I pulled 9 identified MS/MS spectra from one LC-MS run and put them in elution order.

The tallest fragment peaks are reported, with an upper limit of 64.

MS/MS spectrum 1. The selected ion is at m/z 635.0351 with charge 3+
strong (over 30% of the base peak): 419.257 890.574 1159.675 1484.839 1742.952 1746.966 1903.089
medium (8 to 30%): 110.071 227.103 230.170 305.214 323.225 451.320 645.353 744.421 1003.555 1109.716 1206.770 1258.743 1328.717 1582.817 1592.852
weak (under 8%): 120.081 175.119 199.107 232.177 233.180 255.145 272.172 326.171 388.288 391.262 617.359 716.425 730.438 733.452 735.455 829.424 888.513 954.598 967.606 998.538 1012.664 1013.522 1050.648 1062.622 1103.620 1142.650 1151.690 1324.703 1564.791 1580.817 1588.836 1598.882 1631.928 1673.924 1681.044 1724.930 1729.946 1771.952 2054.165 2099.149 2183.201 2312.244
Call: (tmtpro)-NPEVPGDSVK(tmtpro)PR (0.99)
Elemental formula: C71[13C]14H141N19[15N]4O25
Theoretical neutral mass: 1902.0820 Da
Labelled peaks: y8 at 1159.675; precursor at 1903.089; y11 at 1484.839; y5 at 890.574; b1 at 419.257; b3 at 645.353; y9 at 1258.743; b4 at 744.421; intact tag at 305.214; b7 at 1013.522; y1 at 175.119; y8-NH3 at 1142.650; y2 at 272.172; internal PGDSVK(tmtpro) at 888.513; internal PEV at 326.171; y7 at 1062.622; a4 at 716.425; a1 at 391.262; b10 at 1631.928; a3 at 617.359; y2-NH3 at 255.145

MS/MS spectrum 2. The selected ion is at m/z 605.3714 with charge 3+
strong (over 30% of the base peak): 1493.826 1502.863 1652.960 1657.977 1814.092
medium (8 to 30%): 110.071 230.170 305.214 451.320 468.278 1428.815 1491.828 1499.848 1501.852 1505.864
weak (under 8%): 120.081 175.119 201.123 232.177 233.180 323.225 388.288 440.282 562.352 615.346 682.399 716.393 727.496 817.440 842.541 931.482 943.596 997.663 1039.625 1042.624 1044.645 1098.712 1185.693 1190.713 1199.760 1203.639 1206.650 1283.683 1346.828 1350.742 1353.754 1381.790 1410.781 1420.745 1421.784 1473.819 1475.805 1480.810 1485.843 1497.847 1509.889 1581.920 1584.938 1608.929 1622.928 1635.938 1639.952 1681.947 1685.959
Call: (tmtpro)-YFTTNK(tmtpro)K(tmtpro) (0.90)
Elemental formula: C66[13C]21H139N13[15N]6O21
Theoretical neutral mass: 1813.0920 Da
Labelled peaks: precursor at 1814.092; b1 at 468.278; y1 at 451.320; intact tag at 305.214; y6 at 1346.828; a1 at 440.282; y5 at 1199.760; b2 at 615.346; b3 at 716.393; b5 at 931.482; b4 at 817.440; imm(F) at 120.081; y4 at 1098.712; y3 at 997.663; b6^2 at 682.399

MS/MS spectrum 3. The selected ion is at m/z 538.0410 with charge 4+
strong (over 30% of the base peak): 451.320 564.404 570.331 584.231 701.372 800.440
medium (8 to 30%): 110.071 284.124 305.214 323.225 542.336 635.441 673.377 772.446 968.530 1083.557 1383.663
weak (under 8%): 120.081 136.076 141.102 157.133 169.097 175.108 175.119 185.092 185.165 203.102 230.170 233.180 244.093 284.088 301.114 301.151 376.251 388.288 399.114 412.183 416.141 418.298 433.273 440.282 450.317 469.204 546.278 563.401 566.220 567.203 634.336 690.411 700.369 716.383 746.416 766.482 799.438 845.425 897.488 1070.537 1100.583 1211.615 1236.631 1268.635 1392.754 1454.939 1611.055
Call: (tmtpro)-AGHMVPADQGDMALK(tmtpro) (0.99)
Elemental formula: C80[13C]14H155N21[15N]4O27S2
Theoretical neutral mass: 2148.1317 Da
Labelled peaks: b5 at 800.440; y1 at 451.320; b4 at 701.372; b3 at 570.331; y2 at 564.404; internal PADQGD at 584.231; b11 at 1383.663; b8 at 1083.557; imm(H) at 110.071; a5 at 772.446; internal PAD at 284.124; y3 at 635.441; a4 at 673.377; a3 at 542.336; b7 at 968.530; intact tag at 305.214; y11-NH3^2 at 716.383; internal PADQ at 412.183; b2 at 433.273; internal PA at 169.097; b10 at 1268.635; internal DQ at 244.093; internal DQGD at 416.141; internal PA-CO at 141.102; b9 at 1211.615; internal DQG at 301.114; b1 at 376.251; b6 at 897.488; internal PADQG at 469.204; y4 at 766.482

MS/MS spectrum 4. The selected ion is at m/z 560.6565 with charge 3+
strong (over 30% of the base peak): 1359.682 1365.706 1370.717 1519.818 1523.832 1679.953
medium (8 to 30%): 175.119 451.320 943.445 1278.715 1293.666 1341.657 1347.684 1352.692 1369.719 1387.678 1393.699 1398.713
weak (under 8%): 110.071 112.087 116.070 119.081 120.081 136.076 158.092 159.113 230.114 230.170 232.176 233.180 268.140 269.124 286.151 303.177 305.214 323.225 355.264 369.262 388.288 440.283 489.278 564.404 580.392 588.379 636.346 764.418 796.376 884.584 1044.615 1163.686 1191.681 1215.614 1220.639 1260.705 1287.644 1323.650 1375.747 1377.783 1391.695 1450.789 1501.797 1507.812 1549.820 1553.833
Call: (tmtpro)-K(tmtpro)FC(cam)FSVQR (0.90)
Elemental formula: C64[13C]14H124N16[15N]4O18S
Theoretical neutral mass: 1678.9474 Da
Labelled peaks: precursor at 1679.953; y1 at 175.119; b5 at 1278.715; y7 at 943.445; b3 at 1044.615; b4 at 1191.681; imm(F) at 120.081; y6 at 796.376; b5-H2O at 1260.705; intact tag at 305.214; y5 at 636.346; y2-NH3 at 286.151; b2 at 884.584; y4 at 489.278; b6 at 1377.783; a4 at 1163.686; y1-NH3 at 158.092; b1^2 at 369.262; y2 at 303.177; imm(R-NH3) at 112.087

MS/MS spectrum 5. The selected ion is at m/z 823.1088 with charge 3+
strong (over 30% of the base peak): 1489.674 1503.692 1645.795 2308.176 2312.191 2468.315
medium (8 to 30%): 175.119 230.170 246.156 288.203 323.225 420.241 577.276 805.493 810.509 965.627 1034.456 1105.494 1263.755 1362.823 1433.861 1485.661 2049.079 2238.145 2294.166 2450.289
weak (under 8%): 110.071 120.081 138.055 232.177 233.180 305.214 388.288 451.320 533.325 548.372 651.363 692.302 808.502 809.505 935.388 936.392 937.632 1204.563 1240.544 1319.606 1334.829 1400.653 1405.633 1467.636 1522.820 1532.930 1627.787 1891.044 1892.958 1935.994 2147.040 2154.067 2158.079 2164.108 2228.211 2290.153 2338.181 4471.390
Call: (tmtpro)-DLK(tmtpro)PSNVAVNEDC(cam)ELR (0.99)
Elemental formula: C92[13C]14H177N25[15N]4O35S
Theoretical neutral mass: 2466.3034 Da
Labelled peaks: y13-NH3 at 1485.661; y4 at 577.276; y9 at 1105.494; b3 at 965.627; b8 at 1433.861; b6 at 1263.755; y1 at 175.119; b1 at 420.241; b7 at 1362.823; y8 at 1034.456; y2 at 288.203; intact tag at 305.214; b9 at 1532.930; y10 at 1204.563; y5 at 692.302; a7 at 1334.829; a3 at 937.632; b12 at 1891.044; y7 iso1 at 936.392; b2 at 533.325; y7 at 935.388; y12 at 1405.633

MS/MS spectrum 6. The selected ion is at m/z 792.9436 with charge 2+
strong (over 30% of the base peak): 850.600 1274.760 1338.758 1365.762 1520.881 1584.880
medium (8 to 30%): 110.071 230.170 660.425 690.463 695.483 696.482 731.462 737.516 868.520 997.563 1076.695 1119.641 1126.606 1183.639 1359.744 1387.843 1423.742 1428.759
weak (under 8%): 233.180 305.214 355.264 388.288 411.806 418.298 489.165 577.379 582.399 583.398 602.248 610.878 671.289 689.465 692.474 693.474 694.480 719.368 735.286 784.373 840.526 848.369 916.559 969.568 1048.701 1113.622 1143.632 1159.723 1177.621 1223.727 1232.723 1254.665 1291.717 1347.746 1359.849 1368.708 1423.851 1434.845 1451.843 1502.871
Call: (tmtpro)-K(tmtpro)LPEM(ox)DID (0.99)
Elemental formula: C57[13C]14H119N11[15N]4O22S
Theoretical neutral mass: 1583.8726 Da
Labelled peaks: b6-CH4SO at 1274.760; precursor at 1584.880; b6 at 1338.758; b2 at 850.600; b1 at 737.516; b4 at 1076.695; b7-CH4SO at 1387.843; a4 at 1048.701; y6-CH4SO at 671.289; b7 at 1451.843; y6 at 735.286; intact tag at 305.214; y7-CH4SO at 784.373; a7 at 1423.851; y7 at 848.369; b5 at 1223.727

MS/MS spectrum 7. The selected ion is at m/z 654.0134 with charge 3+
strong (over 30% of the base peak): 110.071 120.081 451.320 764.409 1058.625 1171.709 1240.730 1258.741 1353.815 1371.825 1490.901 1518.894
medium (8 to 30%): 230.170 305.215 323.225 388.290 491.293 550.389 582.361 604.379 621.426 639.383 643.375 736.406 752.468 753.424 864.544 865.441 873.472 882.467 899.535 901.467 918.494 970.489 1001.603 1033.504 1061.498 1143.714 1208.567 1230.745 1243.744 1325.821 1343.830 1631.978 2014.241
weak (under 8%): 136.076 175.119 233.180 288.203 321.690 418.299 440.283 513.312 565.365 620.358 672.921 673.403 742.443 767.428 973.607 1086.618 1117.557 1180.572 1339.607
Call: (tmtpro)-WIC(cam)HC(cam)FMAVK(tmtpro) (0.99)
Elemental formula: C77[13C]14H140N18[15N]4O19S3
Theoretical neutral mass: 1959.0178 Da
Labelled peaks: y1 at 451.320; imm(H) at 110.071; imm(F) at 120.081; b3 at 764.409; a5 at 1033.504; b2 at 604.379; b5 at 1061.498; b4 at 901.467; y3 at 621.426; intact tag at 305.215; b1 at 491.293; y2 at 550.389; y4 at 752.468; a4 at 873.472; b6 at 1208.567; y5 at 899.535; a6 at 1180.572; b7 at 1339.607

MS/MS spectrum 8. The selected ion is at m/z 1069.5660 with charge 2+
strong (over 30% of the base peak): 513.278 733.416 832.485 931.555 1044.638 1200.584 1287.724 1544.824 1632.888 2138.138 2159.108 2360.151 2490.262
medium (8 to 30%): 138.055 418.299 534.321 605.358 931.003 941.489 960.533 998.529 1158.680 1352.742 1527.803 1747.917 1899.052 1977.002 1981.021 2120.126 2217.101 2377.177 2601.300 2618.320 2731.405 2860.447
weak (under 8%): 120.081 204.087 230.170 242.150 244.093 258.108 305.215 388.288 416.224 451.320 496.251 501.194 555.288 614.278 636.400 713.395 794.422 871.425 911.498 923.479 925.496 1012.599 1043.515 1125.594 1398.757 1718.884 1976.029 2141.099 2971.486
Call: (tmtpro)-DYASALETFAEGQK(tmtpro) (0.90)
Elemental formula: C83[13C]14H150N18[15N]4O31
Theoretical neutral mass: 2137.1188 Da
Labelled peaks: precursor at 2138.138; y13 at 1718.884; imm(F) at 120.081; y1 at 451.320; intact tag at 305.215; y3 at 636.400; b6 at 925.496

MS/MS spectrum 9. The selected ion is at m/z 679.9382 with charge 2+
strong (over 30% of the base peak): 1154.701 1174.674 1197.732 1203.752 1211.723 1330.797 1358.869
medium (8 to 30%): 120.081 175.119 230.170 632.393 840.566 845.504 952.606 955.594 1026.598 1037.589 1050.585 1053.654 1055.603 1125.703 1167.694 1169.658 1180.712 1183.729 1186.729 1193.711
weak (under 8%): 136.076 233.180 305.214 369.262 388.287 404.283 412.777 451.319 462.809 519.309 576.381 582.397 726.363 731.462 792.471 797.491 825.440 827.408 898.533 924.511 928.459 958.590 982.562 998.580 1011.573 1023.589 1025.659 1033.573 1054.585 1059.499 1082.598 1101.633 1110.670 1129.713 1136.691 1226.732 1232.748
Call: (tmtpro)-VDIVNLLLR (0.90)
Elemental formula: C56[13C]7H112N14[15N]2O16
Theoretical neutral mass: 1357.8618 Da
Labelled peaks: precursor at 1358.869; y7 at 840.566; b7-H2O at 1053.654; b5 at 845.504; y1 at 175.119; b3 at 632.393; y8 at 955.594; b6 at 958.590; b2 at 519.309; intact tag at 305.214; b4 at 731.462; b1 at 404.283

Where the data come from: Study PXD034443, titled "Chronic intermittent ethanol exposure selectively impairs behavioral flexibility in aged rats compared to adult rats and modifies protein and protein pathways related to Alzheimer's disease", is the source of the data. Organism(s): Rattus norvegicus. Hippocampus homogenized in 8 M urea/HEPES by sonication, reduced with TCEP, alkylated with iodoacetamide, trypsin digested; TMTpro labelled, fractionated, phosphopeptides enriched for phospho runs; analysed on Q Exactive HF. Recorded for this sample: material: hippocampus; time: young adult (8 weeks old at start); tmt mix: ethanol gavage and water gavage rats; fraction: 23. The protease here was trypsin. Instrument = Q Exactive HF.